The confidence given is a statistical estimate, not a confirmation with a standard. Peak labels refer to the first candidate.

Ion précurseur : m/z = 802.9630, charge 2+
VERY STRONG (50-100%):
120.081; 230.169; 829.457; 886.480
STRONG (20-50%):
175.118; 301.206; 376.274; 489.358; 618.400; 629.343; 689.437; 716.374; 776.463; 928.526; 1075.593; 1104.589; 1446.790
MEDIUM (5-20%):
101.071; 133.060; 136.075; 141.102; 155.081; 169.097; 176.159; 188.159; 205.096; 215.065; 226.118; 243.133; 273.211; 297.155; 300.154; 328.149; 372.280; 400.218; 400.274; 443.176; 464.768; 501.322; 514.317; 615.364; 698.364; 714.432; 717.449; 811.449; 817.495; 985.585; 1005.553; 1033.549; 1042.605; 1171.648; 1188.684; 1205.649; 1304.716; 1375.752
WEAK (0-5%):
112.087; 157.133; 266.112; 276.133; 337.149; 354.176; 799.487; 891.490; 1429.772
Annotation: 112.087 [imm. R-NH3]; 120.081 [imm. F]; 175.118 [y_1]; 230.169 [tag ion]; 243.133 [int(LE)]; 273.211 [a_1]; 301.206 [b_1]; 372.280 [a_2]; 400.218 [y_3-NH3]; 400.274 [b_2]; 501.322 [b_3]; 615.364 [b_4]; 714.432 [b_5]; 776.463 [y_6]; 811.449 [b_6-H2O]; 829.457 [b_6]; 891.490 [y_7]; 928.526 [b_7]; 1075.593 [b_8]; 1171.648 [b_9-NH3]; 1188.684 [b_9]; 1205.649 [y_10]; 1304.716 [y_11]
Peptide matches:
1. (tmt)-AVTNVDVFILER, 0.99
Theoretical neutral mass: 1603.9136 Da
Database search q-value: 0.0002
Source protein: Cyclic nucleotide-binding domain-containing protein (NEMVEDRAFT_v1g245881, A7SKJ5)
Order not fixed by the main ion series: L10-E11

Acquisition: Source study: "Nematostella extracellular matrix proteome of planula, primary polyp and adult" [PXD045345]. Species of origin: Nematostella vectensis. Conditions of this sample: material: decellularized mesoglea (extracellular matrix). The proteins had been digested by trypsin. Spectra from Q Exactive.